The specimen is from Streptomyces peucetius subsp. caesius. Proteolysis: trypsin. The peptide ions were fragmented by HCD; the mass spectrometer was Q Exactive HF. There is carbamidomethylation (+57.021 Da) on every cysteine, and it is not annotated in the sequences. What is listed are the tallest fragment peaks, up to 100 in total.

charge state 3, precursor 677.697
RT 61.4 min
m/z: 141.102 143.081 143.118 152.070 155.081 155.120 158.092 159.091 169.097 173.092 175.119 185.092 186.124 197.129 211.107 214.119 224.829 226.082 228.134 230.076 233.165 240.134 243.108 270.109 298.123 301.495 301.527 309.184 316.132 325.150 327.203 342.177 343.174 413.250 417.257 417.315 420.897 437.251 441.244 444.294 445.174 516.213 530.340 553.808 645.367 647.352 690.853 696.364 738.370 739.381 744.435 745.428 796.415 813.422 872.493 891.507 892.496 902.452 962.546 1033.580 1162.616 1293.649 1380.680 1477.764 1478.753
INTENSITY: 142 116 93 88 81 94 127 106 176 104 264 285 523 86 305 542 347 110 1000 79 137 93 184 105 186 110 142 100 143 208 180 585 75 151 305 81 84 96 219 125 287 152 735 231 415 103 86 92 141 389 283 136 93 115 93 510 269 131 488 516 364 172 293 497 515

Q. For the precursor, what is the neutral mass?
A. Result 2030.069 Da; calc: (m/z − 1.00728) × 3.

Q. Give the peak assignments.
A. 175.119 [y1 +R] | 417.257 [y4 +GKG] | 530.340 [y5 +I] | 645.367 [y6 +D] | 744.435 [y7 +V] | 891.507 [y8 +F] | 962.546 [y9 +A] | 1033.580 [y10 +A] | 1162.616 [y11 +E] | 1293.649 [y12 +M] | 1380.680 [y13 +S] | 690.853 [y13(2+)] | 1477.764 [y14 +P] | 739.381 [y14(2+)] | 228.134 [b2 +VQ] | 342.177 [b3 +N] | 441.244 [b4 +V] | 158.092 [y1-NH3] | 437.251 [y8-H2O(2+)] | 211.107 [b2-NH3] | 325.150 [b3-NH3] | 413.250 [a4] | 143.081 [internal AA] | 185.092 [internal PS] | 186.124 [internal GK] | 214.119 [internal NV] | 243.108 [internal QN] | 298.123 [internal PSM-H2O] | 316.132 [internal PSM] | 327.203 [internal NVL] | 445.174 [internal PSME] | 516.213 [internal PSMEA]

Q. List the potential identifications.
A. VQNVLPSMEAAFVDIGKGR (prob. 0.99)

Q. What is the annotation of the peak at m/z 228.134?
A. m/z 228.134, ion b2, the first 2 residues (VQ), charge 1+.